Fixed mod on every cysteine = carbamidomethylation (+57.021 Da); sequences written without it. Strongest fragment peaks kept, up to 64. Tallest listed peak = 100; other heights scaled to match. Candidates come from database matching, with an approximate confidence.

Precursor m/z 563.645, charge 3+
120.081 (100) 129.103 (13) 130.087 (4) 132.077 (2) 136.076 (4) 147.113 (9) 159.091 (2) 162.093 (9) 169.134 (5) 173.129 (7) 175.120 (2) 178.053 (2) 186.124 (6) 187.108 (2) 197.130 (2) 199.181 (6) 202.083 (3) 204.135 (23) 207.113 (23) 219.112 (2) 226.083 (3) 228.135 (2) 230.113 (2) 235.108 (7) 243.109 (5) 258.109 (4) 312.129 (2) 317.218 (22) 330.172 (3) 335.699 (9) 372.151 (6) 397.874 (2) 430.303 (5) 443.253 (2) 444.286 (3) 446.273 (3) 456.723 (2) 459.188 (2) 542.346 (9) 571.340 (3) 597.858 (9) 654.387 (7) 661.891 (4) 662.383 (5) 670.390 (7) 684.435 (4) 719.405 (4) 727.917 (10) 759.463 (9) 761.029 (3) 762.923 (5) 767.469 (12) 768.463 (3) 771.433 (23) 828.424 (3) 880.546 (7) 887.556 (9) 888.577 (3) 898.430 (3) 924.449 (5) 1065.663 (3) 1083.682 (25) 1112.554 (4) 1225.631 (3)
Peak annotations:
y1+ +K	147.11
y2+ +G	204.14
y3+ +L	317.22
y4+ +I	430.30
y7+ +DTL	759.46
y8+ +K	887.56
y8++	444.29
y10+ +PV	1083.68
y10++	542.35
y13++ +NQE	727.92
y14++ +S	771.43
b2+ +FS	235.11
y1-H2O+	129.10
y1-NH3+	130.09
y2-H2O+	186.12
y2-NH3+	187.11
y10-H2O+	1065.66
y11-H2O++	597.86
y12-H2O++	661.89
y12-NH3++	662.38
y13-NH3++	719.41
y14-NH3++	762.92
a2+	207.11
PV-CO internal	169.13
PV internal	197.13
SN internal	202.08
QE-CO internal	230.11
NQ internal	243.11
QE internal	258.11
NQE internal	372.15
DTLI internal	443.25
SNQE internal	459.19
PVKDTL internal	654.39
imm F	120.08
Call: FSNQEPVKDTLILGK
Match confidence: 0.99
Close rivals: none close
Calculated monoisotopic mass: 1687.9145 Da | Matched intensity: 76% | Bond coverage: 9 of 14 | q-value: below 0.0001 | From protein: Ribophorin II C-terminal domain-containing protein (FUG_LOCUS392070, A0A4E9E309) | Location: 383-397 | Taxon: Gibberella zeae | Precursor neutral mass: 1687.913 Da | Order taken from the database: N3-E5, P6-V7, D9-L11

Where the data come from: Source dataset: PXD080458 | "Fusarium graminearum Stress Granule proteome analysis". The sample under study is from Fusarium graminearum. Sample conditions: extract: stress granule-enriched fraction. The digestion used trypsin. Recorded on Q Exactive.